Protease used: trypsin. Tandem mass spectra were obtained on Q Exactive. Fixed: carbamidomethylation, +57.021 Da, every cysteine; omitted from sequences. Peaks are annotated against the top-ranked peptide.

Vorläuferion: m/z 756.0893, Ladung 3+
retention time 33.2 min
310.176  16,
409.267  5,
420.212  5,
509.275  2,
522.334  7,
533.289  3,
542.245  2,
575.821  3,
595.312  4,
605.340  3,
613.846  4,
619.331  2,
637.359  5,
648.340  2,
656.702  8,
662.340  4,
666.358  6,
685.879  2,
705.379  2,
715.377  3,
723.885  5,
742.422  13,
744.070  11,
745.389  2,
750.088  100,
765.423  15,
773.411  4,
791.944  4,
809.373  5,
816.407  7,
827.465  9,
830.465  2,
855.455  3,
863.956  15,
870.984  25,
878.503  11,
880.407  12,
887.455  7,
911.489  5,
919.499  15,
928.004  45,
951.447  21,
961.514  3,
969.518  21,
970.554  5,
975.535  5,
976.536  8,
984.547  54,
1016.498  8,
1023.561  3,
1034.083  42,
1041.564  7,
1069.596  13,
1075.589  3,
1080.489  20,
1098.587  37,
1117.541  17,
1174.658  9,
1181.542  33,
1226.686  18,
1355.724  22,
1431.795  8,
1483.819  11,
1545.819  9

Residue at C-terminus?
Residue: lysine (K).

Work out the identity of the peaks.
310.176 y2 +YK | 522.334 y4 +LV | 637.359 y5 +D | 765.423 y6 +Q | 878.503 y7 +L | 1041.564 y8 +Y | 1098.587 y9 +G | 1226.686 y10 +K | 613.846 y10++ | 1355.724 y11 +E | 1483.819 y12 +K | 742.422 y12++ | 791.944 y13++ +V | 827.465 y14++ +A | 870.984 y15++ +S | 928.004 y16++ +N | 984.547 y17++ +L | 656.702 y17+++ | 1034.083 y18++ +V | 1069.596 y19++ +A | 605.340 y10-NH3++ | 919.499 y16-NH3++ | 975.535 y17-H2O++ | 509.275 b5-NH3 | 666.358 b7-H2O | 1023.561 b10-NH3 | 685.879 b13-H2O++ | 863.956 b16-H2O++ | 750.088 precursor-H2O+++

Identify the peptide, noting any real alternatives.
QAVLNSAVKEKGYLQDLVYK (secure, 99%)